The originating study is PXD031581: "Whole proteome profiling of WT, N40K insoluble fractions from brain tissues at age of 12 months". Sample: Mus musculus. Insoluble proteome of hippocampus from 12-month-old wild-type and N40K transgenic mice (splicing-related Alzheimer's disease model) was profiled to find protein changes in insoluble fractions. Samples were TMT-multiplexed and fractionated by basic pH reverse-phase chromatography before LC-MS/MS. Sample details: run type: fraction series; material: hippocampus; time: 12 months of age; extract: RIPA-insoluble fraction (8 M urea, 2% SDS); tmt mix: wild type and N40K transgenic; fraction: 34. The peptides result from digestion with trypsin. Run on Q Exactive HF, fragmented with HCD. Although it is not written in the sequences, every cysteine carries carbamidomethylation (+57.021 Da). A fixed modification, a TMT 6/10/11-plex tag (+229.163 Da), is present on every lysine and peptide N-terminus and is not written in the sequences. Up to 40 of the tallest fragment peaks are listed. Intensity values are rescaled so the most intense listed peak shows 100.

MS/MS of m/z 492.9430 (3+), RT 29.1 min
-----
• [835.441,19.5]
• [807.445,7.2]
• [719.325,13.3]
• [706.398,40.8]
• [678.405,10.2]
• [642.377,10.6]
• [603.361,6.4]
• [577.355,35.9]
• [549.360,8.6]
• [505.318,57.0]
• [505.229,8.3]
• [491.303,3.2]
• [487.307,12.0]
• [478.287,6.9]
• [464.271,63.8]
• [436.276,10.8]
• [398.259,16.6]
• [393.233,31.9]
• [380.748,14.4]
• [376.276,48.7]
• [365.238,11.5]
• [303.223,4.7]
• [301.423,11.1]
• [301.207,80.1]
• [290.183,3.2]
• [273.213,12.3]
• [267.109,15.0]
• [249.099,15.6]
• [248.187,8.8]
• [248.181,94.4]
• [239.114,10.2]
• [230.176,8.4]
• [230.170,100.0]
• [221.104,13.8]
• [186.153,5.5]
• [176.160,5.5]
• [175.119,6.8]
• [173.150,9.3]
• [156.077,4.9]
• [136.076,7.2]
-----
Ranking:
1. YALEEHEK (prob. 0.99)
Chemical formula: C61[13C]8H107N13[15N]2O20 | Theoretical neutral mass: 1475.8026 Da | Backbone bonds with an ion: 7 of 7 | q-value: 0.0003 | Neutral mass: 1475.807 Da | Stretches of unproven order: none
Peak identities: 136.076 imm(Y) | 230.170 intact tag | 239.114 internal EH-28 | 249.099 internal EH-18 | 267.109 internal EH | 365.238 a1 | 376.276 y1 | 393.233 b1 | 436.276 a2 | 464.271 b2 | 487.307 y2-18 | 505.318 y2 | 549.360 a3 | 577.355 b3 | 642.377 y3 | 678.405 a4 | 706.398 b4 | 807.445 a5 | 835.441 b5